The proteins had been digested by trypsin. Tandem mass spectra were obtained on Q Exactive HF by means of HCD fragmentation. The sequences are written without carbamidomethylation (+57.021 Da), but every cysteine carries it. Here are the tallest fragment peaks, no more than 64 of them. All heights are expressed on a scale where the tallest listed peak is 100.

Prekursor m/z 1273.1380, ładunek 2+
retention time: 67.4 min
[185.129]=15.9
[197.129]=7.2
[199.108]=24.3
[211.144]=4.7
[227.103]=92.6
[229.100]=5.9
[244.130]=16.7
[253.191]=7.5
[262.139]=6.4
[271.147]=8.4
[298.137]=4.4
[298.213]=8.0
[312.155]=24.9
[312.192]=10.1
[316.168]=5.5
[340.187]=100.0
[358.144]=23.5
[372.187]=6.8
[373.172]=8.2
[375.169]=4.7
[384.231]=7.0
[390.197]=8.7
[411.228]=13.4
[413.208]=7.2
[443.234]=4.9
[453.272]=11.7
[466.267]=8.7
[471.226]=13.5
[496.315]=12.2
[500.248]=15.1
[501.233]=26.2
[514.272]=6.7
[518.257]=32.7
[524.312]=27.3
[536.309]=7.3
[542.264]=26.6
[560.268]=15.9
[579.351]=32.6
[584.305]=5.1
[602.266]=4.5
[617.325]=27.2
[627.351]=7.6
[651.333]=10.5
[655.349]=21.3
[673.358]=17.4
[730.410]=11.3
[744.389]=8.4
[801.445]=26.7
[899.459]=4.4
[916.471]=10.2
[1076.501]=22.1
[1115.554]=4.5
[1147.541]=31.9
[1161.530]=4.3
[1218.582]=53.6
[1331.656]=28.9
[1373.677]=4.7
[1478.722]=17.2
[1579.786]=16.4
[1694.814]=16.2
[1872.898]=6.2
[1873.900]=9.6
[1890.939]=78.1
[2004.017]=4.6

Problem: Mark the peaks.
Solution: 262.139 is y2 +DK; 390.197 is y3 +Q; 518.257 is y4 +Q; 617.325 is y5 +V; 730.410 is y6 +L; 801.445 is y7 +A; 916.471 is y8 +D; 1076.501 is y9 +C; 1147.541 is y10 +A; 1218.582 is y11 +A; 1331.656 is y12 +I; 1478.722 is y13 +F; 1579.786 is y14 +T; 1694.814 is y15 +D; 1890.939 is y17 +PV; 2004.017 is y18 +L; 1115.554 is y20++ +PE; 185.129 is b2 +LA; 316.168 is b3 +M; 542.264 is b5 +PE; 655.349 is b6 +L; 244.130 is y2-H2O; 372.187 is y3-H2O; 373.172 is y3-NH3; 500.248 is y4-H2O; 501.233 is y4-NH3; 899.459 is y8-NH3; 1872.898 is y17-H2O; 1873.900 is y17-NH3; 514.272 is a5; 627.351 is a6; 197.129 is PV internal; 199.108 is PE-CO internal; 211.144 is LP internal; 227.103 is PE internal; 229.100 is MP internal; 312.155 is PVD internal; 340.187 is PEL internal; 358.144 is MPE internal; 471.226 is MPEL internal; 536.309 is PELPV internal; 560.268 is PVDTF internal; 651.333 is PELPVD internal; 673.358 is PVDTFI internal

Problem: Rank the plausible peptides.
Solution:
1. LAMPELPVDTFIAACDALVQQDK: 99%

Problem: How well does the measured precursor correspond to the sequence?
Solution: Calculated m/z 1273.1375 implies an error of +0.4 ppm.

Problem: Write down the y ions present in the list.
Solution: y2, y3, y4, y5, y6, y7, y8, y9, y10, y11, y12, y13, y14, y15, y17, y18 and y20.